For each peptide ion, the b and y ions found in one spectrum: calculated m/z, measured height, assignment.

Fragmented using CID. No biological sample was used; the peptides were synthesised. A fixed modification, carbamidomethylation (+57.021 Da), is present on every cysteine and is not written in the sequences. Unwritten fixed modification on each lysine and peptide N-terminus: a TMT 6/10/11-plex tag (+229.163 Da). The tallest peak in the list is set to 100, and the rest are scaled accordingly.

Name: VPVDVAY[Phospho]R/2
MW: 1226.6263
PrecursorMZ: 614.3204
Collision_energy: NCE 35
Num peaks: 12
329.239 46 b1
450.205 1 y7²⁺
489.186 2 y3
525.360 4 b3
588.254 48 y4
640.387 40 b4
703.281 4 y5
739.455 5 b5
802.349 3 y6
810.492 6 b6
899.402 100 y7
1053.522 5 b7

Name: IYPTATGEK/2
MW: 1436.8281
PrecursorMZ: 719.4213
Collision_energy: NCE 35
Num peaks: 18
343.254 44 b1
376.276 16 y1
466.766 2 y7²⁺
505.318 6 y2
506.318 59 b2
548.298 9 y8²⁺
562.340 14 y3
603.370 1 b3
663.387 18 y4
704.418 7 b4
734.425 10 y5
775.455 9 b5
835.472 8 y6
876.503 5 b6
932.525 100 y7
933.524 34 b7
1062.567 12 b8
1095.588 60 y8

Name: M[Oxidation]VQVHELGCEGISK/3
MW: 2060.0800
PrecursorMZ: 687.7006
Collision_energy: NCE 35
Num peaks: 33
376.276 24 y1
377.206 6 b1
420.734 15 b5²⁺
461.747 1 y6²⁺
463.308 100 y2
476.274 4 b2
485.255 48 b6²⁺
490.258 1 y7²⁺
541.797 49 b7²⁺
546.800 11 y8²⁺
570.308 38 b8²⁺
576.392 23 y3
604.333 22 b3
611.321 6 y9²⁺
633.413 77 y4
650.323 25 b9²⁺
703.401 28 b4
714.844 73 b10²⁺
729.385 3 y11²⁺
743.355 66 b11²⁺
762.456 31 y5
793.414 1 y12²⁺
799.897 72 b12²⁺
840.460 14 b5
842.948 4 y13²⁺
843.413 21 b13²⁺
922.487 25 y6
969.503 9 b6
979.508 54 y7
1082.587 3 b7
1092.592 27 y8
1139.608 2 b8
1221.635 7 y9

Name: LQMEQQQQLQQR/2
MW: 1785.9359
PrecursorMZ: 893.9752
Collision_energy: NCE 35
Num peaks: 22
303.178 8 y2
343.254 43 b1
431.236 23 y3
471.313 71 b2
544.320 30 y4
602.353 44 b3
672.379 35 y5
722.852 2 y11²⁺
731.396 100 b4
800.437 39 y6
859.455 59 b5
928.496 43 y7
987.513 51 b6
1056.554 85 y8
1115.572 50 b7
1185.597 57 y9
1243.630 56 b8
1316.638 73 y10
1356.714 50 b9
1444.696 80 y11
1484.773 32 b10
1612.831 29 b11

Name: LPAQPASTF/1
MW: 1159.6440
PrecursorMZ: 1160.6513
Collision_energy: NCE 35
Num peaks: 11
343.254 13 b1
440.307 3 b2
511.344 15 b3
522.256 41 y5
639.403 100 b4
650.314 5 y6
736.456 3 b5
807.493 21 b6
818.404 79 y8
894.525 26 b7
995.572 32 b8

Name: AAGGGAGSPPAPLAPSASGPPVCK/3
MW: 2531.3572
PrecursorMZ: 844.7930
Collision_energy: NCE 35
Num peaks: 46
301.207 3 b1
366.717 5 y4²⁺
372.244 3 b2
376.276 16 y1
415.244 50 y5²⁺
429.266 3 b3
443.755 7 y6²⁺
486.287 3 b4
487.271 7 y7²⁺
522.789 5 y8²⁺
536.306 10 y2
543.309 3 b5
614.346 12 b6
614.831 69 y10²⁺
635.375 3 y3
650.350 16 y11²⁺
671.367 7 b7
706.892 3 y12²⁺
732.428 9 y4
755.418 28 y13²⁺
758.399 53 b8
790.937 29 y14²⁺
829.480 100 y5
855.452 3 b9
886.502 43 y6
887.990 24 y16²⁺
931.506 9 y17²⁺
952.505 3 b10
960.017 9 y18²⁺
973.534 34 y7
995.535 3 y19²⁺
1023.542 33 b11
1024.046 17 y20²⁺
1044.571 5 y8
1052.557 10 y21²⁺
1116.586 3 y23²⁺
1120.595 2 b12
1131.603 2 y9
1228.656 40 y10
1233.679 12 b13
1299.693 2 y11
1304.716 69 b14
1509.830 2 y13
1559.838 2 b17
1646.870 3 b18
1703.891 17 b19

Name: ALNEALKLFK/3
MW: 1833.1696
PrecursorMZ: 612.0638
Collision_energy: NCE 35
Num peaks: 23
188.642 3 y1²⁺
301.207 18 b1
376.276 30 y1
414.291 13 b2
497.347 21 y4²⁺
523.344 37 y2
528.334 13 b3
553.889 23 y5²⁺
589.407 75 y6²⁺
599.882 37 b7²⁺
636.428 36 y3
653.929 12 y7²⁺
656.424 43 b8²⁺
657.377 38 b4
710.950 41 y8²⁺
728.414 19 b5
729.958 23 b9²⁺
767.492 46 y9²⁺
841.498 100 b6
993.686 6 y4
1106.770 3 y5
1177.807 2 y6
1198.756 2 b7

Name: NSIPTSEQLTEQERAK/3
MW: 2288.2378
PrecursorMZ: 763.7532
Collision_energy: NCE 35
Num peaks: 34
302.211 7 y3²⁺
344.213 7 b1
376.276 6 y1
431.245 33 b2
447.313 7 y2
495.283 1 y6²⁺
544.329 38 b3
545.806 12 y7²⁺
602.348 3 y8²⁺
603.414 3 y3
641.382 1 b4
666.378 9 y9²⁺
730.899 3 y10²⁺
732.457 9 y4
742.430 48 b5
774.415 2 y11²⁺
824.939 2 y12²⁺
829.462 2 b6
860.515 3 y5
873.465 100 y13²⁺
921.973 6 b14²⁺
930.007 6 y14²⁺
957.492 3 b15²⁺
958.504 10 b7
973.523 15 y15²⁺
989.558 2 y6
1086.563 3 b8
1090.605 4 y7
1199.647 2 b9
1203.689 2 y8
1300.695 1 b10
1429.737 2 b11
1686.838 2 b13
1745.923 2 y13

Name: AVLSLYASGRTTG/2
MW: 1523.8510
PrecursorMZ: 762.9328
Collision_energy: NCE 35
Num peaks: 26
278.135 1 y3
301.207 52 b1
400.276 72 b2
434.236 3 y4
491.257 9 y5
506.757 2 y10²⁺
513.360 57 b3
563.299 2 y11²⁺
578.289 20 y6
600.392 55 b4
612.833 5 y12²⁺
624.369 79 b10²⁺
649.326 38 y7
674.893 18 b11²⁺
713.476 65 b5
725.417 65 b12²⁺
812.390 59 y8
876.539 56 b6
925.474 36 y9
947.576 50 b7
1012.506 100 y10
1034.608 20 b8
1091.630 7 b9
1125.590 86 y11
1224.658 50 y12
1348.779 2 b11

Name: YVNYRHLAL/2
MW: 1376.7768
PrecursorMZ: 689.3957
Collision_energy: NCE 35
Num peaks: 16
393.234 22 b1
453.282 9 y4
463.258 24 b5²⁺
492.302 15 b2
493.283 5 y8²⁺
531.788 14 b6²⁺
588.330 33 b7²⁺
606.345 18 b3
609.383 18 y5
623.848 100 b8²⁺
769.408 11 b4
772.446 8 y6
886.489 19 y7
925.509 19 b5
985.558 29 y8
1062.568 3 b6

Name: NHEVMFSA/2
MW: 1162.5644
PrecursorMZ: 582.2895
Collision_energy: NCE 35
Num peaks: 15
177.087 1 y2
324.155 7 y3
344.213 1 b1
355.195 58 b4²⁺
420.715 100 b5²⁺
455.196 5 y4
494.250 65 b6²⁺
537.766 28 b7²⁺
554.264 2 y5
610.315 9 b3
683.307 1 y6
709.383 32 b4
820.366 1 y7
840.424 32 b5
987.492 5 b6

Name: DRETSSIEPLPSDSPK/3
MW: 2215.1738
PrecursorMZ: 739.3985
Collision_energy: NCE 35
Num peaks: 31
345.197 1 b1
376.276 13 y1
430.240 34 y6²⁺
453.230 3 b6²⁺
473.328 23 y2
486.782 1 y7²⁺
501.298 1 b2
509.772 8 b7²⁺
535.308 6 y8²⁺
560.361 37 y3
574.293 55 b8²⁺
599.829 1 y9²⁺
622.820 53 b9²⁺
630.341 1 b3
656.372 2 y10²⁺
675.387 11 y4
679.362 100 b10²⁺
727.888 2 b11²⁺
762.419 10 y5
771.404 8 b12²⁺
828.918 41 b13²⁺
858.449 5 y14²⁺
859.472 67 y6
872.434 12 b14²⁺
905.453 1 b6
936.499 5 y15²⁺
972.556 4 y7
1018.537 7 b7
1069.609 15 y8
1147.579 26 b8
1357.716 19 b10